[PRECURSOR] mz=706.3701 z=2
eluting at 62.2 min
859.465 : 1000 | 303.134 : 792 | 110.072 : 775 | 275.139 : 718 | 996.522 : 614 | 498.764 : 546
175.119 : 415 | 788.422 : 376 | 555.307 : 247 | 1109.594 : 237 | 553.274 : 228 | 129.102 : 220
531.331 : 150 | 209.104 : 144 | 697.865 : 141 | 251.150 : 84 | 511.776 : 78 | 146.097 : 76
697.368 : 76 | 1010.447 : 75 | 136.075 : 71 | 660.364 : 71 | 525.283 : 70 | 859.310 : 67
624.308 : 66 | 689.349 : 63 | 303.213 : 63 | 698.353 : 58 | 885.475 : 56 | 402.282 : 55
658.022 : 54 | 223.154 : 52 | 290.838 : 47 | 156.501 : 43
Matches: {"[+26.0157]-EFLHAQEEVKR": "fairly confident"}
PTMs: an acetaldehyde adduct on the N-terminus; Theoretical neutral mass: 1410.7256 Da; Precursor mass error: +0.1 ppm; Cleavages seen: 9 of 10; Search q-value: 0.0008; Source protein: 26S proteasome regulatory subunit 6B (PSMC4, P43686); Observed mass: 1410.726 Da
Ions assigned: imm(H) 110.072; y1 175.119; int. HA 209.104; int. LH-CO 223.154; int. LH 251.150; a2 275.139; b2 303.134; y2 303.213; y3 402.282; y8++ 498.764; a4 525.283; y4 531.331; b4 553.274; y9++ 555.307; b5 624.308; y5 660.364; parent-H2O++ 697.368; parent-NH3++ 697.865; y6 788.422; y7 859.465; y8 996.522; b8 1010.447; y9 1109.594

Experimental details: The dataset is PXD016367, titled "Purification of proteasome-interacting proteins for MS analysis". Derived from Homo sapiens. The sample: strain: HCT116; material: cells; genotype: PSMD6-EGFP-3xFLAG knock-in (homozygous); treatment: formaldehyde cross-linking 0.2%; extract: anti-FLAG pull-down, FLAG peptide elution. Cleavage enzyme: trypsin. Instrument: Q Exactive; fragmentation: HCD.